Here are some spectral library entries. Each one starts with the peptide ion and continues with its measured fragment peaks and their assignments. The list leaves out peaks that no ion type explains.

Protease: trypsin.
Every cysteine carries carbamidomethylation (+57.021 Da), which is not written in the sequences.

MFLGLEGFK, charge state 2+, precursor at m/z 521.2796
mz 86.096; y 9; assignment immonium L/I,
mz 120.079; y 12; assignment immonium F,
mz 147.113; y 6; assignment y1,
mz 251.121; y 100; assignment a2,
mz 261.158; y 6; assignment int FL,
mz 279.121; y 27; assignment b2,
mz 297.168; y 6; assignment y5^2+,
mz 318.180; y 9; assignment int FLG,
mz 392.193; y 12; assignment b3,
mz 449.228; y 6; assignment b4,
mz 512.764; y 6; assignment precursor-NH3^2+,
mz 593.325; y 15; assignment y5,
mz 650.352; y 56; assignment y6,
mz 745.413; y 6; assignment y7-H2O,
mz 763.438; y 65; assignment y7
Confidence in the match: very likely

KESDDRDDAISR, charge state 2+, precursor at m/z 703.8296
mz 245.120; y 2; assignment y2-NH3,
mz 258.149; y 3; assignment b2,
mz 262.152; y 3; assignment y2,
mz 446.276; y 11; assignment y4,
mz 561.301; y 7; assignment y5,
mz 676.313; y 3; assignment y6,
mz 694.826; y 10; assignment precursor-H2O^2+,
mz 832.424; y 7; assignment y7,
mz 846.357; y 4; assignment b7,
mz 947.450; y 8; assignment y8,
mz 1032.424; y 3; assignment b9,
mz 1145.506; y 2; assignment b10,
mz 1149.506; y 5; assignment y10,
mz 1278.564; y 2; assignment y11,
mz 1406.658; y 100; assignment precursor
Confidence in the match: very likely

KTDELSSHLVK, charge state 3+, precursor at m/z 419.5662
mz 88.039; y 3; assignment immonium D,
mz 110.072; y 100; assignment immonium H,
mz 129.103; y 92; assignment y1-H2O,
mz 130.087; y 59; assignment y1-NH3,
mz 147.113; y 60; assignment y1,
mz 246.182; y 35; assignment y2,
mz 346.127; y 6; assignment int TDE,
mz 449.713; y 4; assignment b8^2+,
mz 474.218; y 5; assignment b4,
mz 670.388; y 29; assignment y6,
mz 744.340; y 5; assignment b7-NH3
Confidence in the match: very likely